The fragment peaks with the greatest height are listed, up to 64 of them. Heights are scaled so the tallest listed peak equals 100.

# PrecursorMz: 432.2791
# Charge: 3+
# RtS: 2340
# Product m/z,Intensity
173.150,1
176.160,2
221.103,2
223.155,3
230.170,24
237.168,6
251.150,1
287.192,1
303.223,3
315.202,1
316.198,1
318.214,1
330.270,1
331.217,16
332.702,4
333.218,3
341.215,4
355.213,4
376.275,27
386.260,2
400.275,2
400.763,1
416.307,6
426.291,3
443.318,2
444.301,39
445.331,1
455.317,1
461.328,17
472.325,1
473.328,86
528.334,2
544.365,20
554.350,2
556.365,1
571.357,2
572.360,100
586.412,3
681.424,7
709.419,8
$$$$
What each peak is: y1 = 376.275, y2 = 473.328, y2²⁺ = 237.168, y3 = 586.412, b1 = 331.217, b2 = 444.301, b3 = 572.360, b4 = 709.419, b4²⁺ = 355.213, y2-H2O = 455.317, b2-H2O = 426.291, b3-H2O = 554.350, a1 = 303.223, a2 = 416.307, a3 = 544.365, a4 = 681.424, internal HL-CO = 223.155, internal HL = 251.150, intact tag = 230.170
Proposed sequence: (+229.16)-TLQHLPK(+229.16) - confident, 99%
PTMs: a TMT 6/10/11-plex tag on the N-terminus and a TMT 6/10/11-plex tag on K7 | Calculated mass: 1293.8175 Da | Share of listed intensity explained: 87% | Bond coverage: 6 of 6 | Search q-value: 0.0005 | Neutral mass: 1293.815 Da | Stretches of unproven order: none

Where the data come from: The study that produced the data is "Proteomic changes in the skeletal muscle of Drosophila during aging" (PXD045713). Species sampled: Drosophila melanogaster. Sample details: run type: fraction series; strain: w1118; material: thorax (skeletal muscle), male; mixed conditions: age 1 week and 8 weeks; fraction: 2. The peptides result from digestion with trypsin. Instrument: Orbitrap Fusion; fragmentation: HCD.